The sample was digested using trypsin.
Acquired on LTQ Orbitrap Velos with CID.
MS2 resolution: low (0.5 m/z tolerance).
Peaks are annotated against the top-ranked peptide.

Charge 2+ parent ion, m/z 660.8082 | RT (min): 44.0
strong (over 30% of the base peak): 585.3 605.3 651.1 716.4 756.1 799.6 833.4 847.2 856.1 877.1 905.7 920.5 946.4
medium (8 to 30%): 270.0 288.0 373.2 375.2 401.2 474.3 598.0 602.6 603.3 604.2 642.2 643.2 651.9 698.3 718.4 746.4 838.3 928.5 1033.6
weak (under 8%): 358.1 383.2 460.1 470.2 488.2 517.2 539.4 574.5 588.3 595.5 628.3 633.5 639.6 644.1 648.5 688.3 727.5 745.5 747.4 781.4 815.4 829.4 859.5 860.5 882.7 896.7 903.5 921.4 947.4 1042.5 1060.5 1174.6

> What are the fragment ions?
m/z 375.2: y3 +NNK
m/z 474.3: y4 +V
m/z 605.3: y5 +M
m/z 718.4: y6 +I
m/z 833.4: y7 +D
m/z 920.5: y8 +S
m/z 1033.6: y9 +I
m/z 517.2: y9++
m/z 288.0: b3 +DGD
m/z 401.2: b4 +I
m/z 488.2: b5 +S
m/z 716.4: b7 +DI
m/z 847.2: b8 +M
m/z 946.4: b9 +V
m/z 1060.5: b10 +N
m/z 1174.6: b11 +N
m/z 358.1: y3-NH3
m/z 588.3: y5-NH3
m/z 815.4: y7-H2O
m/z 903.5: y8-NH3
m/z 270.0: b3-H2O
m/z 383.2: b4-H2O
m/z 470.2: b5-H2O
m/z 698.3: b7-H2O
m/z 829.4: b8-H2O
m/z 928.5: b9-H2O
m/z 1042.5: b10-H2O
m/z 373.2: a4
m/z 460.1: a5
m/z 688.3: a7
m/z 603.3: b6 or y11++
m/z 921.4: y8 iso1
m/z 947.4: b9 iso1

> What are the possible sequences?
DGDISDIMVNNK - high, 99%

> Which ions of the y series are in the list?
y3, y4, y5, y6, y7, y8 and y9.

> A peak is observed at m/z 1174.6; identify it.
m/z: 1174.6 | Ion: b11 | Description: the first 11 residues (DGDISDIMVNN), charge 1+